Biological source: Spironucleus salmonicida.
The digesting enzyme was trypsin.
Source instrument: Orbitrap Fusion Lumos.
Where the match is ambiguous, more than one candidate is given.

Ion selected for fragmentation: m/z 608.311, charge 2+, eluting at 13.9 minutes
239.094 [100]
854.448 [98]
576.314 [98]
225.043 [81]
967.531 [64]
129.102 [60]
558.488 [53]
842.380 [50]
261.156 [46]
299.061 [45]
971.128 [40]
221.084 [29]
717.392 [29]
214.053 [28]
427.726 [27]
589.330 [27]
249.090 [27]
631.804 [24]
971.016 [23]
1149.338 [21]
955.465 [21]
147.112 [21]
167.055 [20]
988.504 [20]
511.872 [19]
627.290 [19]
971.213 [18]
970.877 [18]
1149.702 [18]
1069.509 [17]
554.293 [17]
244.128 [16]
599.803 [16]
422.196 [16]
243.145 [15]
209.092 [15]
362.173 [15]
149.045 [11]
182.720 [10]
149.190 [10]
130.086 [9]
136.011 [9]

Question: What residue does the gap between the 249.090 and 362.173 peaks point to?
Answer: The difference is 113.083, which corresponds to leucine or isoleucine (L/I), residue mass 113.084.

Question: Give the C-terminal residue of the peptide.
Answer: K (lysine).

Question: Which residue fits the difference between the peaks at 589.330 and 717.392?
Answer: The gap is 128.062, which matches glutamine (Q), residue mass 128.059.

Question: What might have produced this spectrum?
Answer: TM[Oxidation]LHQNTLNK 99%

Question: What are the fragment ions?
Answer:
- y1-H2O, 129.102
- y1-NH3, 130.086
- y1, 147.112
- y2-H2O, 243.145
- y2-NH3, 244.128
- b2, 249.090
- y2, 261.156
- b3, 362.173
- y7^2, 427.726
- parent-CH4SO^2, 576.314
- y5, 589.330
- parent-NH3^2, 599.803
- b5, 627.290
- y6, 717.392
- b7, 842.380
- y7, 854.448
- b8, 955.465
- y8, 967.531
- b9, 1069.509